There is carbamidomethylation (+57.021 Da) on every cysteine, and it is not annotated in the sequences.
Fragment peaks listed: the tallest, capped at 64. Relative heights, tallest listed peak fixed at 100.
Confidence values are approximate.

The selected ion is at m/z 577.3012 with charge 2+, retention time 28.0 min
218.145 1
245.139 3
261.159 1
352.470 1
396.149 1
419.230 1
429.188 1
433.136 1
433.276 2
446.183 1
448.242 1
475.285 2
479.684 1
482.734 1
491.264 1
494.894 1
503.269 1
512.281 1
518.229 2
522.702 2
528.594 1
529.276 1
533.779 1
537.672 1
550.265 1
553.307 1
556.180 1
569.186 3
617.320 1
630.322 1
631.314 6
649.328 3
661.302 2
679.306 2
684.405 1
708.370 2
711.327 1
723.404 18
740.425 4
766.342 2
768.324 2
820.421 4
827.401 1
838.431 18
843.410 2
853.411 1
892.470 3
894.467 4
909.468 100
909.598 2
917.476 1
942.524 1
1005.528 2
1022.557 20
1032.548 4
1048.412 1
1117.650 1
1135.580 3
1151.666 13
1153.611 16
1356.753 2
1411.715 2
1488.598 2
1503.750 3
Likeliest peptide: MLADFTTLNK (confidence 0.99)
Precursor mass error: +2.6 ppm
Explained intensity: 58%
Bonds covered: 6 of 9
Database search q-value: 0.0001
Peaks accounted for: y2 261.16 | y4 475.29 | y9-NH3^2+ 503.27 | b6-H2O 661.30 | b6 679.31 | y6 723.40 | y7-H2O 820.42 | y7 838.43 | y8 909.47 | y9-NH3 1005.53 | y9 1022.56

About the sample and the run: Species sampled: Phytophthora nicotianae. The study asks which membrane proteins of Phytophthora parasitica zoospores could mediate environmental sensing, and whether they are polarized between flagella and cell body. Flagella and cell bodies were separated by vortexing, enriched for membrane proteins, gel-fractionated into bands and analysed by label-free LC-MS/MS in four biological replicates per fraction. The sample: material: zoospore flagella membrane fraction; time: zoospore stage; medium: V8 liquid medium, then 2% water agar for 7 days, zoospores released in water; extract: membrane-enriched (Mem-PER), SDS-PAGE gel band in-gel tryptic digest. The proteins underwent trypsin digestion. Tandem mass spectra were obtained on timsTOF Pro.